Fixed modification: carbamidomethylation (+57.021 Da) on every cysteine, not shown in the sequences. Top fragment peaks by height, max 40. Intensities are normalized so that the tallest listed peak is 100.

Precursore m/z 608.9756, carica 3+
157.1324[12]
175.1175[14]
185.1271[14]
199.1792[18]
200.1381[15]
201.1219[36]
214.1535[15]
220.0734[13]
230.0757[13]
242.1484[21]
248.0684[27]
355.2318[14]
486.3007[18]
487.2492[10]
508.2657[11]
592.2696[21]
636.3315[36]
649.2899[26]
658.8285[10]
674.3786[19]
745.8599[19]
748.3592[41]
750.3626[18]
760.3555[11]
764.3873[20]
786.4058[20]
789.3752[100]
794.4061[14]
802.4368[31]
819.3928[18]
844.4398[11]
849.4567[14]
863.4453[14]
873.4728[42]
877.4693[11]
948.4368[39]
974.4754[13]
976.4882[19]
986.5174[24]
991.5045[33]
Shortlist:
1) HPEEGVVAELQGFAVDK: fairly confident
Modified residues: none; Molecular formula: C81H125N21O27; Error: -0.2 ppm; Intensity explained: 22%; Cleavages seen: 6 of 16; Protein: CKLF-like MARVEL transmembrane domain-containing protein 5 (CMTM5, Q96DZ9); Protein positions: 11-27; Taxon: Homo sapiens; Observed mass: 1823.905 Da
Peak labels: y6 (636.3315); b6 (649.2899); b7 (748.3592); y7 (764.3873); b8 (819.3928); y8 (877.4693); b9 (948.4368)

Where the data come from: The sample is from Homo sapiens. Exploratory study of the proteome of neuromelanin granules and the surrounding substantia nigra tissue, isolated by laser microdissection from post-mortem brains of dementia with Lewy bodies cases and healthy controls. Global label-free data-dependent proteomics was validated by targeted parallel reaction monitoring. The peptides come from proteins digested with trypsin. MS instrument: Orbitrap Fusion Lumos | fragmentation: HCD.